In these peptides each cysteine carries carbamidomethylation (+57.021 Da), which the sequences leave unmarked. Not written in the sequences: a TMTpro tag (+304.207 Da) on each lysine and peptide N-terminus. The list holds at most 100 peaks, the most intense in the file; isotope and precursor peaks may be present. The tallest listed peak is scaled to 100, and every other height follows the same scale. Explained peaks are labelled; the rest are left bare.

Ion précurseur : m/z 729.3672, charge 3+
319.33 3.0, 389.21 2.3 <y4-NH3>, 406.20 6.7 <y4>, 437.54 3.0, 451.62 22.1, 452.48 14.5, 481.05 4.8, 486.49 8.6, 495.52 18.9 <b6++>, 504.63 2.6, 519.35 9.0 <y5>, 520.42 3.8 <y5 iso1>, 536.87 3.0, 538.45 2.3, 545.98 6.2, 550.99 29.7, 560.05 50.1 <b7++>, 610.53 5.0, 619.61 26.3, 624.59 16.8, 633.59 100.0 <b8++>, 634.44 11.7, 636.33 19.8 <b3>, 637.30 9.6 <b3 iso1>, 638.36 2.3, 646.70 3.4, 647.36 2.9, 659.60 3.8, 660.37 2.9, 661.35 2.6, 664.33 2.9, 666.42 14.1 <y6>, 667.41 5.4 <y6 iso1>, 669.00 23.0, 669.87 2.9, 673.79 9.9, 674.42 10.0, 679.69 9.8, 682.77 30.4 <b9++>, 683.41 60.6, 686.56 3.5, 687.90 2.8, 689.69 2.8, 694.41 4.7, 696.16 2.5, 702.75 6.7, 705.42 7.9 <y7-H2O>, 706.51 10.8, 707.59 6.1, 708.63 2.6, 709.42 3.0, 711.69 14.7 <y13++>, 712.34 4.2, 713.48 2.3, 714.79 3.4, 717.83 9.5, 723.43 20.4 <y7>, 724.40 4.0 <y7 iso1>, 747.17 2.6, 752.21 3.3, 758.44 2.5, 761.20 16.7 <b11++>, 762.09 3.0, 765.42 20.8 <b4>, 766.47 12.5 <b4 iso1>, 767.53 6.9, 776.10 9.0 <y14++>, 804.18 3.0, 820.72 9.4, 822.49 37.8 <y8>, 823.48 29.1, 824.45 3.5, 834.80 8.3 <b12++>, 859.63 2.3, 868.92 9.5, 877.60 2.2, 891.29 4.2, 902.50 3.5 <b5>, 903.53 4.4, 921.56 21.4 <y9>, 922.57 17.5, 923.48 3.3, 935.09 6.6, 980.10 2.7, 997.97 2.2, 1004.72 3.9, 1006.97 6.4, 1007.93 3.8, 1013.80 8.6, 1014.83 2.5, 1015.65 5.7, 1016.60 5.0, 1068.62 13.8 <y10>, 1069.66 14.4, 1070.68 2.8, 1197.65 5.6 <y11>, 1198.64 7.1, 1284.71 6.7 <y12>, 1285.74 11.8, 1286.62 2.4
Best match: MAEEHSEFVVGFISGSR [99%]
Calculated mass: 2185.0798 Da
Mass error: -0.0 ppm
Explained intensity: 46%
Bond coverage: 11 of 16
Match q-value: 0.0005
Protein: Uridine 5'-monophosphate synthase (UMPS, P11172)
Neutral mass: 2185.080 Da

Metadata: The analysed material came from Homo sapiens. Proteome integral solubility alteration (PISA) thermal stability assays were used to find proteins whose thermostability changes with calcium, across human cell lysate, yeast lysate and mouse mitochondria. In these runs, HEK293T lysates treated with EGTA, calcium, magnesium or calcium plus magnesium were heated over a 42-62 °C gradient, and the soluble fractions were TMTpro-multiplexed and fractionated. Experimental condition: strain: HEK293T; material: cell lysate, soluble fraction after heating; treatment: thermal gradient 42-62 °C (PISA); fraction: 3. The peptides result from digestion with trypsin. For these measurements the instrument was Orbitrap Eclipse and fragmentation was done by CID. Fragments were measured at unit resolution, so match them within 0.5 m/z.